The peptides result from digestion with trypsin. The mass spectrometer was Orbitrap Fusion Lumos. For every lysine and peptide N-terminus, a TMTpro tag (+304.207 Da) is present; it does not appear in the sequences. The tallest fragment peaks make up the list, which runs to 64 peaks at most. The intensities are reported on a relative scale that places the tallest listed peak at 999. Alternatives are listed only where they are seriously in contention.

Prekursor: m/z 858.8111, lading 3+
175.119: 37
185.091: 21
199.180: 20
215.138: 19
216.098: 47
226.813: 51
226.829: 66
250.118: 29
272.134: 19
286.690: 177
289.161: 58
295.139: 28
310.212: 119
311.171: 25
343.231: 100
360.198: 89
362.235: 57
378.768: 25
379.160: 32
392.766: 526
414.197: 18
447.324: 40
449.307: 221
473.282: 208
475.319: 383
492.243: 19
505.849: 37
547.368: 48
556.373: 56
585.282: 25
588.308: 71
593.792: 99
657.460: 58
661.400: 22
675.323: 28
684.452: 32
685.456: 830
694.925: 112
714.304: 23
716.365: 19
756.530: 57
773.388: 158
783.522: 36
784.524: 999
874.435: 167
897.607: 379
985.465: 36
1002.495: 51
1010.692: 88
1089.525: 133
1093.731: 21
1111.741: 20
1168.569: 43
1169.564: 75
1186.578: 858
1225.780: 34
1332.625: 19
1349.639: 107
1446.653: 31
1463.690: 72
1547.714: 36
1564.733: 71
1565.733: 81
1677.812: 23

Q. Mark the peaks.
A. [(175.12, "y1 +R"), (289.16, "y2 +N"), (360.20, "y3 +A"), (473.28, "y4 +L"), (588.31, "y5 +D"), (716.37, "y6 +Q"), (773.39, "y7 +G"), (874.44, "y8 +T"), (1002.50, "y9 +Q"), (1089.53, "y10 +S"), (1186.58, "y11 +P"), (593.79, "y11(2+)"), (1349.64, "y12 +Y"), (675.32, "y12(2+)"), (1463.69, "y13 +N"), (1564.73, "y14 +T"), (1677.81, "y15 +L"), (362.24, "b1 +G"), (475.32, "b2 +L"), (685.46, "b4 +PL"), (784.52, "b5 +V"), (897.61, "b6 +L"), (1010.69, "b7 +L"), (1111.74, "b8 +T"), (1225.78, "b9 +N"), (272.13, "y2-NH3"), (985.47, "y9-NH3"), (1168.57, "y11-H2O"), (585.28, "y11-NH3(2+)"), (1332.63, "y12-NH3"), (1446.65, "y13-NH3"), (1547.71, "y14-NH3"), (1093.73, "b8-H2O"), (447.32, "a2"), (657.46, "a4"), (756.53, "a5"), (185.09, "int(PS)"), (215.14, "int(LT)"), (216.10, "int(TN)"), (310.21, "int(PLV)"), (379.16, "int(TNY)"), (414.20, "int(PSQT)"), (492.24, "int(LTNY)"), (1565.73, "y14 isotope")]

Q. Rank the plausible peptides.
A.
  GLPLVLLTNYPSQTGQDLANR | 0.99

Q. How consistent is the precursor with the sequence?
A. We calculate m/z 858.8119, so the error is -0.9 ppm.

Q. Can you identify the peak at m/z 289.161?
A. m/z 289.161: y2, the last 2 residues (NR), charge 1+.